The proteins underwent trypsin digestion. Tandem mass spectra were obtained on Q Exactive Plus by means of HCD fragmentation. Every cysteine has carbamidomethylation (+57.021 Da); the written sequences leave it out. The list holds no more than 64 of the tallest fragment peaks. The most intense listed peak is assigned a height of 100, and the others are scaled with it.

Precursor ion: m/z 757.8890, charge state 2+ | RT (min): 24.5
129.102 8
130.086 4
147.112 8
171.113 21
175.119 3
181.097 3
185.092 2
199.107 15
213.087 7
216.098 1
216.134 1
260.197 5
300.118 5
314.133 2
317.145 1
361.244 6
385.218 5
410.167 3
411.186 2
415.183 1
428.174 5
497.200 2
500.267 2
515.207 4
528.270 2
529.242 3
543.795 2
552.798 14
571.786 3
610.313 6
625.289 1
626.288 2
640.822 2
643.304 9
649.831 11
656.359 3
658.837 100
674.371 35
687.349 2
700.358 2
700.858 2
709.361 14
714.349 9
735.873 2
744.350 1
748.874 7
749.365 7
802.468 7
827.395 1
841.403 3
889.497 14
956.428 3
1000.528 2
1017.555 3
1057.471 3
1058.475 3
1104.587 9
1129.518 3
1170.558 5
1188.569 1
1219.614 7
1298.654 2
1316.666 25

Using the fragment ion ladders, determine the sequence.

The precursor is at m/z 757.8890, its charge is 2+, and its neutral mass is 1513.763 Da.

y series read C-terminus first; origin at water plus a proton (19.018):
y1 147.112: +128.094 = K
y2 260.197: +113.085 = L/I
y3 361.244: +101.047 = T
y? 674.371: +313.127 = an unread stretch
y? 802.468: +128.097 = K
y? 889.497: +87.029 = S
y? 1017.555: +128.058 = Q
y? 1104.587: +87.032 = S
y? 1219.614: +115.027 = D
y? 1316.666: +97.052 = P
Subtracting the last y ion from MH+: 198.10 = a gap (could be P + T, in either order)

b series, reading in from the N-terminus, initial value a proton (1.007):
b2 199.107: +198.100 = a gap (could be P + T, in either order)
b4 411.186: +212.079 = a gap (could be D + P, in either order)
b? 841.403: +430.217 = an unread stretch

These steps get as far as (198.100 Da)PDSQSK(313.127 Da)TLK, leaving the gaps open. L is written for L/I.

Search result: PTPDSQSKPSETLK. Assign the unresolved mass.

198.100: PT, 198.100 by calculation
313.127: PSE, 313.127 by calculation
Total: 1513.762 Da calculated, 1513.763 Da from the precursor.

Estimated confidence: 0.99
Labelled peaks: [(658.837, "y(12)++"), (674.371, "y(6)"), (1316.666, "y(12)"), (171.113, "a(2)"), (199.107, "b(2)"), (552.798, "y(10)++"), (709.361, "y(13)++"), (889.497, "y(8)"), (649.831, "y(12)-H2O++"), (1104.587, "y(10)"), (643.304, "PDSQSK internal"), (147.112, "y(1)"), (129.102, "y(1)-H2O"), (802.468, "y(7)"), (1219.614, "y(11)"), (213.087, "PD internal"), (610.313, "y(11)++"), (361.244, "y(3)"), (260.197, "y(2)"), (300.118, "PDS internal"), (428.174, "PDSQ internal"), (130.086, "y(1)-NH3"), (515.207, "PDSQS internal"), (841.403, "b(8)"), (181.097, "b(2)-H2O"), (656.359, "y(6)-H2O"), (1017.555, "y(9)"), (1298.654, "y(12)-H2O"), (700.858, "y(13)-H2O++ 13C"), (1000.528, "y(9)-NH3"), (411.186, "b(4)"), (185.092, "PS internal"), (700.358, "y(13)-H2O++"), (543.795, "y(10)-H2O++"), (314.133, "TPD internal"), (216.098, "SQ internal"), (415.183, "PSET internal"), (216.134, "SK internal")]